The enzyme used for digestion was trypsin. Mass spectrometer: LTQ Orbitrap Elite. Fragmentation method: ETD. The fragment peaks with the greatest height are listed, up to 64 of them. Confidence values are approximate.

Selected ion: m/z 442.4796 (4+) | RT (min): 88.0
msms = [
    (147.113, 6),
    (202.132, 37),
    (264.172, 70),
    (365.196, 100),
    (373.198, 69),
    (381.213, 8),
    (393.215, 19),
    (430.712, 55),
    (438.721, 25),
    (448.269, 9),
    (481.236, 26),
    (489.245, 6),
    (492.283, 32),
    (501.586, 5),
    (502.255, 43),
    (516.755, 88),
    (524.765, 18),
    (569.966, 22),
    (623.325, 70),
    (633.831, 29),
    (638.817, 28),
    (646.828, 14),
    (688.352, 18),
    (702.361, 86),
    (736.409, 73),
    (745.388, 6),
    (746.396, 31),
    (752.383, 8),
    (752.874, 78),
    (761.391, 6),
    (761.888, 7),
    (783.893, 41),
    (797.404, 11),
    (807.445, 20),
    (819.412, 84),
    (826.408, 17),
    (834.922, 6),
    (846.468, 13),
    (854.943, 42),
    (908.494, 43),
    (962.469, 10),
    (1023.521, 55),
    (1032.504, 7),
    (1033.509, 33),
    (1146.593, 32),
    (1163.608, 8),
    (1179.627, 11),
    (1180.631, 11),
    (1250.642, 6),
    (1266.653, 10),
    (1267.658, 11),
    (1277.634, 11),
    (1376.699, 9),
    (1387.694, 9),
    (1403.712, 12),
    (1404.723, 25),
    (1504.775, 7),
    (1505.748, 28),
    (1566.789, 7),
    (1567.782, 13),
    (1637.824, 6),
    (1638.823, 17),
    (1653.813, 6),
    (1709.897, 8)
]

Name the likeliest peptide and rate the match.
{"VFEVMLATDRSHYAK": "99%"}

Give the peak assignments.
147.113 (y1); 202.132 (z2); 264.172 (c2); 365.196 (z3); 373.198 (z6^2+); 381.213 (y3); 393.215 (c3); 430.712 (z7^2+); 481.236 (z8^2+); 492.283 (c4); 502.255 (z4); 516.755 (z9^2+); 623.325 (c5); 633.831 (c11^2+); 638.817 (z11^2+); 688.352 (z12^2+); 702.361 (c12^2+); 736.409 (c6); 745.388 (z6); 746.396 (z6+1); 752.874 (z13^2+); 783.893 (c13^2+); 807.445 (c7); 819.412 (c14^2+); 826.408 (z14^2+); 908.494 (c8); 962.469 (z8+1); 1023.521 (c9); 1032.504 (z9); 1033.509 (z9+1); 1146.593 (z10+1); 1179.627 (c10); 1180.631 (c10 isotope); 1266.653 (c11); 1267.658 (c11 isotope); 1277.634 (z11+1); 1376.699 (z12+1); 1403.712 (c12); 1505.748 (z13+1); 1566.789 (c13); 1567.782 (c13 isotope); 1637.824 (c14)

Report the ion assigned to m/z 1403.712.
Identity of m/z 1403.712: c12 - the first 12 residues (VFEVMLATDRSH), charge 1+.

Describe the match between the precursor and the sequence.
Calculated m/z 442.4778 implies an error of +4.0 ppm.

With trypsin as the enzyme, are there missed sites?
The peptide has 1, after R10.

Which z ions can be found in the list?
z2, z3, z4, z6, z7, z8, z9, z11, z12, z13 and z14.